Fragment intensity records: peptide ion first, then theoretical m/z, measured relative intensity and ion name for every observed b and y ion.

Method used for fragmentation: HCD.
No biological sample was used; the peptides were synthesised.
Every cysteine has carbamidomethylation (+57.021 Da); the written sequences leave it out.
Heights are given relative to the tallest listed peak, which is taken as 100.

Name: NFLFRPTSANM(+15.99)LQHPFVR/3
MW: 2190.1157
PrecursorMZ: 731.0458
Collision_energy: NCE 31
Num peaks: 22
175.1190 23 y1
259.6579 2 y4^2
262.1186 24 b2
328.1874 17 y5^2
375.2027 18 b3
421.2558 4 y3
518.3085 100 y4
522.2711 2 b4
574.7960 11 b10^2
648.3137 19 b11^2
655.3674 70 y5
678.3722 17 b5
757.3826 3 y13^2
783.4260 47 y6
835.4332 3 y14^2
837.4145 8 b14^2
896.5101 20 y7
908.9674 12 y15^2
963.5047 3 b8
965.5095 21 y16^2
1034.5417 20 b9
1148.5847 19 b10

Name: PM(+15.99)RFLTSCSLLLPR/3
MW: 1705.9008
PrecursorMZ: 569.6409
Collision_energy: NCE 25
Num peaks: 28
175.1190 4 y1
245.0954 2 b2
249.6736 2 y4^2
272.1717 30 y2
306.2156 7 y5^2
331.1782 6 b5^2
381.7020 17 b6^2
385.2558 57 y3
425.2180 15 b7^2
429.7469 13 y7^2
498.3398 100 y4
505.2333 25 b8^2
548.7493 32 b9^2
605.2914 35 b10^2
611.4239 39 y5
661.3490 10 b5
661.8334 16 b11^2
698.4559 60 y6
718.3754 3 b12^2
731.9136 10 y12^2
762.3967 7 b6
805.4313 14 y13^2
849.4287 11 b7
858.4866 22 y7
945.5186 15 y8
1046.5663 8 y9
1096.4915 3 b9
1209.5754 3 b10

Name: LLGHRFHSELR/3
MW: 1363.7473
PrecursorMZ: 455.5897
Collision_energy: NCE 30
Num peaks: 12
175.1190 7 y1
227.1754 3 b2
288.2030 11 y2
321.1719 1 y5^2
417.2456 3 y3
472.7567 3 y7^2
504.2776 5 y4
541.2861 6 y8^2
569.7969 100 y9^2
626.3389 39 y10^2
641.3365 1 y5
788.4050 2 y6

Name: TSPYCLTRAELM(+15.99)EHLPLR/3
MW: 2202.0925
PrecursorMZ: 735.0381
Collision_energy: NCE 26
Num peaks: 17
175.1190 10 y1
189.0870 16 b2
318.2030 3 y5^2
382.7243 3 y6^2
385.2558 13 y3
456.2420 3 y7^2
498.3398 10 y4
635.3987 3 y5
741.3983 6 y12^2
797.9403 13 y13^2
853.3873 6 b14^2
877.9556 32 y14^2
909.9293 3 b15^2
959.4873 19 y15^2
1008.0137 100 y16^2
1014.9977 6 b17^2
1179.5463 6 b10